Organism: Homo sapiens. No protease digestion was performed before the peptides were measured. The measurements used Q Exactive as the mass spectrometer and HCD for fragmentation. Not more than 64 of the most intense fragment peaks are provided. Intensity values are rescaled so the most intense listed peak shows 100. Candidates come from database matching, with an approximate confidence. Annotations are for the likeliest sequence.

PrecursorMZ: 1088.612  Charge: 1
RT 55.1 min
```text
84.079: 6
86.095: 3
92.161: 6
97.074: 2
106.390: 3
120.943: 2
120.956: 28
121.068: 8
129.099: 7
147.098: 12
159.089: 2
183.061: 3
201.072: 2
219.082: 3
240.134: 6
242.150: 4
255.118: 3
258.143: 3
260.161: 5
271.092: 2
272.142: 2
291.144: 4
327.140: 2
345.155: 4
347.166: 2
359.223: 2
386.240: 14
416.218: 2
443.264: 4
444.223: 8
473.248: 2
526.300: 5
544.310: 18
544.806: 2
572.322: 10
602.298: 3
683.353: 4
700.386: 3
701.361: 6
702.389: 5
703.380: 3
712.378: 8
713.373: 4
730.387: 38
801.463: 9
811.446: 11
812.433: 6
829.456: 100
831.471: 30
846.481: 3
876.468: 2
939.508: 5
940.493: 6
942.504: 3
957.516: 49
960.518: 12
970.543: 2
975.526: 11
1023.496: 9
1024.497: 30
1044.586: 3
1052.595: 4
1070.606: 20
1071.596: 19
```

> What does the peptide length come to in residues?
9 residues in total.

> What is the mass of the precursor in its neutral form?
The expression (m/z − 1.00728) × 1 evaluates to 1087.605 Da.

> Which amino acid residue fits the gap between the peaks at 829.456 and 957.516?
The spacing comes out at 128.060. That corresponds to glutamine (Q), residue mass 128.059.

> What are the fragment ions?
- 86.095: imm. L/I
- 159.089: imm. W
- 242.150: y2-H2O
- 258.143: b2
- 260.161: y2
- 345.155: internal GTW
- 359.223: y3
- 386.240: b3
- 443.264: b4
- 444.223: internal GTWV
- 473.248: internal KGTW
- 526.300: b5-H2O
- 544.310: b5
- 702.389: a6
- 703.380: y6
- 712.378: b6-H2O
- 730.387: b6
- 801.463: a7
- 811.446: b7-H2O
- 812.433: b7-NH3
- 829.456: b7
- 831.471: y7
- 939.508: b8-H2O
- 940.493: b8-NH3
- 942.504: y8-H2O
- 957.516: b8
- 960.518: y8
- 1070.606: precursor-H2O
- 1071.596: precursor-NH3

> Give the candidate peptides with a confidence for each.
KEKGTWVQL
Chance of being right: 99%

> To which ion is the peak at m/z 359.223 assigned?
At m/z 359.223: y3, corresponding to the last 3 residues (VQL), charge 1+.

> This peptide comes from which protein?
Large ribosomal subunit protein eL21 (RPL21, P46778), residues 120 to 128.

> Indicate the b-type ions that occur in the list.
b2, b3, b4, b5, b6, b7 and b8.